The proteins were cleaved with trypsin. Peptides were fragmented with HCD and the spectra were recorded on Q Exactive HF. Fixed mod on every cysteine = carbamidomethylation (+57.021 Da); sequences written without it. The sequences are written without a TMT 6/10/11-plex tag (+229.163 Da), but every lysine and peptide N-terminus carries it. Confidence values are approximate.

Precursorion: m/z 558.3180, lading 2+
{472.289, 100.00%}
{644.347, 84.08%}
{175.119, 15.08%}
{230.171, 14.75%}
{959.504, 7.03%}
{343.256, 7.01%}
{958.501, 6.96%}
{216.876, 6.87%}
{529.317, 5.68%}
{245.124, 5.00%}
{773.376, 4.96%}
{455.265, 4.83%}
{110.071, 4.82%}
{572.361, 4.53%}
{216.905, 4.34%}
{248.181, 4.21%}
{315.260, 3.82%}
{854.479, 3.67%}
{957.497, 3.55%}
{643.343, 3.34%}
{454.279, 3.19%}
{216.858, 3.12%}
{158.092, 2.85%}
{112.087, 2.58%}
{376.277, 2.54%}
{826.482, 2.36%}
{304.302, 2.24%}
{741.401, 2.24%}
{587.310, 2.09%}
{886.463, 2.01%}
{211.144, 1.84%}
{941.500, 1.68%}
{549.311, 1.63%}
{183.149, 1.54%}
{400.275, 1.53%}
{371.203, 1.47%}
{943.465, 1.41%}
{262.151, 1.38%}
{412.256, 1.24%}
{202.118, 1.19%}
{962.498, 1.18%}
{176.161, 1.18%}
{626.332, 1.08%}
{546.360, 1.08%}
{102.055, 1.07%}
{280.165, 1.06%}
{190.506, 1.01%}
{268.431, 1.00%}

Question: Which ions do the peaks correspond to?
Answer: y1 +R at 175.119, y2 +S at 262.151, y4 +PL at 472.289, y5 +D at 587.310, y7 +GE at 773.376, b1 +L at 343.256, b2 +G at 400.275, b3 +E at 529.317, b4 +D at 644.347, b5 +P at 741.401, b6 +L at 854.479, b7 +S at 941.500, y1-NH3 at 158.092, y2-NH3 at 245.124, y4-H2O at 454.279, y4-NH3 at 455.265, b4-H2O at 626.332, a1 at 315.260, a6 at 826.482, prec-H2O++ at 549.311, int(PL-CO) at 183.149, int(PL) at 211.144, Imm-E at 102.055, Imm-R-NH3 at 112.087, intact tag at 230.171

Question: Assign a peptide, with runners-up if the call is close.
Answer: LGEDPLSR, 99%

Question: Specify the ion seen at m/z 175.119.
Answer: Peak m/z 175.119 -> y1: the last residue (R), charge 1+.

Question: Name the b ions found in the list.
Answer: b1, b2, b3, b4, b5, b6 and b7.

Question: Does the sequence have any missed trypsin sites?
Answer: None present.

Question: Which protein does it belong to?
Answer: Eukaryotic translation initiation factor 3 subunit A (Eif3a, Q1JU68), residues 878 to 885.